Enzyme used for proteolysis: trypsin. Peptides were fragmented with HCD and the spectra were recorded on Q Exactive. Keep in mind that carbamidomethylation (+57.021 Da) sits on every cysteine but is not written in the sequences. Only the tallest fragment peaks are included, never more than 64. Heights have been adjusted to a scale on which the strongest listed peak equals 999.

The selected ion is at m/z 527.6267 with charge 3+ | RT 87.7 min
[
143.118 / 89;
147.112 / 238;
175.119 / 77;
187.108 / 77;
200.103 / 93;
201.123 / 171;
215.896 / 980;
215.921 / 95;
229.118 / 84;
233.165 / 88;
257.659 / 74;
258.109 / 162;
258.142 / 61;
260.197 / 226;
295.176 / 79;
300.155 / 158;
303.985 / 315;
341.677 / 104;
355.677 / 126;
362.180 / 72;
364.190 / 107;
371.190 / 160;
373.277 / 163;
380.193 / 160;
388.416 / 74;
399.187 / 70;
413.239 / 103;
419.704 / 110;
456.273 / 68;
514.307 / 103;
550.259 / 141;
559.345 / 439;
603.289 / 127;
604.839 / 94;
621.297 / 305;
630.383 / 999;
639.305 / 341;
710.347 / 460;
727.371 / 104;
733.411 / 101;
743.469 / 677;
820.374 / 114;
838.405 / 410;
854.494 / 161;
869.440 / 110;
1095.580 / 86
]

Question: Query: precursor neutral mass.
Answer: 1579.858 Da. Working: subtract the proton mass 1.00728 from the m/z, then multiply by 3.

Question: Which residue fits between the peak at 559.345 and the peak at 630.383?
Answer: The residue mass of alanine (A) is 71.037, which matches the gap of 71.038.

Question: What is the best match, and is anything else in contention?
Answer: ELHSTAAQLAADLLK, firm, 99%

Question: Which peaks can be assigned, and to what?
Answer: y6 (630.38) | y7 (743.47) | b7 (710.35) | y5 (559.35) | b8 (838.41) | b6 (639.31) | b6-H2O (621.30) | y1 (147.11) | y2 (260.20) | internal DL-CO (201.12) | y3 (373.28) | internal AAD (258.11) | y8-NH3 (854.49) | b3 (380.19) | internal LAAD (371.19) | internal ADL (300.16) | b5-H2O (550.26) | b7++ (355.68) | b8++ (419.70) | internal ADLL (413.24) | internal AQ (200.10) | internal DL (229.12) | b3-H2O (362.18)

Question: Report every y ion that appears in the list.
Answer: y1, y2, y3, y5, y6 and y7.

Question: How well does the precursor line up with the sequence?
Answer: m/z calculated: 527.6263. Resulting error: +0.8 ppm.